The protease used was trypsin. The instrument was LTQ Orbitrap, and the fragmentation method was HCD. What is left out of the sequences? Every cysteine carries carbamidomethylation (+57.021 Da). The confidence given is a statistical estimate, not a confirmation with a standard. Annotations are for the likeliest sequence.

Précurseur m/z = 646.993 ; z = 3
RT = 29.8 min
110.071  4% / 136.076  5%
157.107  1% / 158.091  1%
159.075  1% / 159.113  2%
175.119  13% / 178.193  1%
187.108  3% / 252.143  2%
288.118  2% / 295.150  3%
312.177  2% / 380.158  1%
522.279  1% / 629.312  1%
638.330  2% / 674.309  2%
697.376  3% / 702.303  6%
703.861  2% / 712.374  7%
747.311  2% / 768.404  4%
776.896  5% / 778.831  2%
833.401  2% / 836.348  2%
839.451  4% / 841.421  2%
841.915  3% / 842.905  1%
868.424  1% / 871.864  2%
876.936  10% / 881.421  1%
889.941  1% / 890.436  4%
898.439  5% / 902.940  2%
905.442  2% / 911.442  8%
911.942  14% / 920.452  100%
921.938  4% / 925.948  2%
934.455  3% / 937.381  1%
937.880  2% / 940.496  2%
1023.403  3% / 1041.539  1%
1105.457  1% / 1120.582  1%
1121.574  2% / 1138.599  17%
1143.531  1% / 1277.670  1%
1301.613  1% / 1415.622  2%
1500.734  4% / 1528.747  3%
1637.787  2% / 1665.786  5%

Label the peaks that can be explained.
imm H 110.07, y1-H2O 157.11, y1-NH3 158.09, int SA 159.08, a2 159.11, y1 175.12, b2 187.11, int SAE 288.12, y2-NH3 295.15, y2 312.18, y4-NH3 522.28, y6 697.38, y13-NH3^2 703.86, y13^2 712.37, y14^2 776.90, y8 839.45, y15^2 841.42, y16-NH3^2 868.42, y16^2 876.94, y17-H2O^2 911.44, y17-NH3^2 911.94, y17^2 920.45, y9 940.50, y10 1041.54, y11-H2O 1120.58, y11-NH3 1121.57, y11 1138.60, y12-NH3 1277.67

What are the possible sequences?
* [Dimethyl]-ASAEEERPTTAAGTNLHR | 90%